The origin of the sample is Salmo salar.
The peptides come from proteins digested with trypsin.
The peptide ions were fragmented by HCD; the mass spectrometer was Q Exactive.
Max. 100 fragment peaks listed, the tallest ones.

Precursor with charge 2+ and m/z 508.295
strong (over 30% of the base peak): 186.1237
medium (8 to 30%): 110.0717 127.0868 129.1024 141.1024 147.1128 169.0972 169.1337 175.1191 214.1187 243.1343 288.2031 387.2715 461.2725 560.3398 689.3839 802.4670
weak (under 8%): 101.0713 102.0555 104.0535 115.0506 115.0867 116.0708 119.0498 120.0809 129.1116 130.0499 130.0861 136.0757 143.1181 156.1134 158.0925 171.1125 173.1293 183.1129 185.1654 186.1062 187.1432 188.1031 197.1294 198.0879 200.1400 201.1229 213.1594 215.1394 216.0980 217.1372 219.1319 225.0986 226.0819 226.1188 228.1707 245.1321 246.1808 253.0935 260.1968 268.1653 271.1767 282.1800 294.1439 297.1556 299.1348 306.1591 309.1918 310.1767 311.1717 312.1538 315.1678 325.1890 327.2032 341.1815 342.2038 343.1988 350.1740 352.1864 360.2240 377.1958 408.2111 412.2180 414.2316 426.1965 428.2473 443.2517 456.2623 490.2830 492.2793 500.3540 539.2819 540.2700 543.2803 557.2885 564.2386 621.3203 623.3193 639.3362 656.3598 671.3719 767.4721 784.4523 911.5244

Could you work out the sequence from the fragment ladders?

In neutral form, the 2+ precursor at m/z 508.295 has a mass of 1014.575 Da.

y ladder from the C-terminus, baseline water + proton = 19.018:
y1 147.1128: +128.0950 = K
y2 246.1808: +99.0680 = V
y3 360.2240: +114.0432 = N
y4 461.2725: +101.0485 = T
y5 560.3398: +99.0673 = V
y6 689.3839: +129.0441 = E
y7 802.4670: +113.0831 = L/I
What is left from the last y ion to MH+: 213.12 = a gap (could be G + R, or N + V, in either order)

b series, N-terminal end first, starting from the mass of a proton (1.007):
b2 214.1187: +213.1114 = a gap (could be G + R, or N + V, in either order)
b3 327.2032: +113.0845 = L/I
b ion 656.3598: +329.1566 = an unassigned stretch
The last b ion falls 341.21 short of MH+ minus water, which corresponds to an unassigned stretch

Sequence with mass gaps: <gap 213.1114>LEVTNVK. Read L as L or I.

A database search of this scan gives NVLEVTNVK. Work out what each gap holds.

NV accounts for the 213.1114 gap (calc. 213.111).
The peptide's calculated mass is 1014.571 Da.

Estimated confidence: confident
Peak labels:
- immonium E, 102.0555
- y1-H2O, 129.1024
- y1-NH3, 130.0861
- y1, 147.1128
- internal-VT-CO, 173.1293
- internal-VT-H2O, 183.1129
- internal-VL-CO, 185.1654
- a2, 186.1237
- internal-TN-CO, 188.1031
- internal-TN-H2O, 198.0879
- internal-VT, 201.1229
- internal-VL, 213.1594
- b2, 214.1187
- internal-LE-CO, 215.1394
- internal-TN, 216.0980
- y2-H2O, 228.1707
- internal-LE, 243.1343
- y2, 246.1808
- internal-VTN-H2O, 297.1556
- b3-H2O, 309.1918
- b3-NH3, 310.1767
- internal-VTN, 315.1678
- b3, 327.2032
- internal-VLE, 342.2038
- y3-NH3, 343.1988
- y3, 360.2240
- internal-VTNV, 414.2316
- internal-LEVT, 443.2517
- y4, 461.2725
- y5, 560.3398
- b6-NH3, 639.3362
- b6, 656.3598
- y6-H2O, 671.3719
- y6, 689.3839
- y7-H2O, 784.4523
- y7, 802.4670